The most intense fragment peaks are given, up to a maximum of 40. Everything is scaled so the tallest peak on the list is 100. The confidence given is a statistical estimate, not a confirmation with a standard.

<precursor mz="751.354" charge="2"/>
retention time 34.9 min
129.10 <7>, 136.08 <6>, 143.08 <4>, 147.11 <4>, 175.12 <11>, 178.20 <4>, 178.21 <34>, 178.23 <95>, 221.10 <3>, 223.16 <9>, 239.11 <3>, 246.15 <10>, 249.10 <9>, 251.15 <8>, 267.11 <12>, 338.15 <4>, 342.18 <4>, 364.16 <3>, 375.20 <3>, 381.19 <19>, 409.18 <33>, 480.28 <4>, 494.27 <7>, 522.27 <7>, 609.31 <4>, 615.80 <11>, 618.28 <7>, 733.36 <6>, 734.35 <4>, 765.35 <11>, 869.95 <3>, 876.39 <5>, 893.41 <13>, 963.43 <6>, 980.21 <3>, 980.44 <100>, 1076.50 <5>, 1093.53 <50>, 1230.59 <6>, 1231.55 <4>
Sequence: AAEHISQFNEEAR [very high]
Mods: none; Molecular formula: C63H96N20O23; Monoisotopic mass: 1500.6957 Da; Explained intensity: 66%; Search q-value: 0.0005; Organism: Arabidopsis thaliana; Cleavage: one end was not made by the enzyme; Order not fixed by the main ion series: N9-E10
Fragment assignments: 175.12: y1 | 246.15: y2 | 375.20: y3 | 618.28: y5 | 765.35: y6 | 893.41: y7 | 980.44: y8 | 1093.53: y9 | 1230.59: y10 | 615.80: y10(2+) | 143.08: b2 | 409.18: b4 | 522.27: b5 | 609.31: b6 | 876.39: y7-NH3 | 963.43: y8-NH3 | 1076.50: y9-NH3 | 381.19: a4 | 494.27: a5 | 223.16: int. HI-CO | 239.11: int. EH-CO | 249.10: int. EH-H2O | 251.15: int. HI | 267.11: int. EH | 338.15: int. AEH

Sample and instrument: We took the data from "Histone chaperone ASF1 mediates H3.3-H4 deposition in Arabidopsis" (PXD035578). The specimen is from Arabidopsis thaliana. The protease here was trypsin. Fragmentation type: HCD.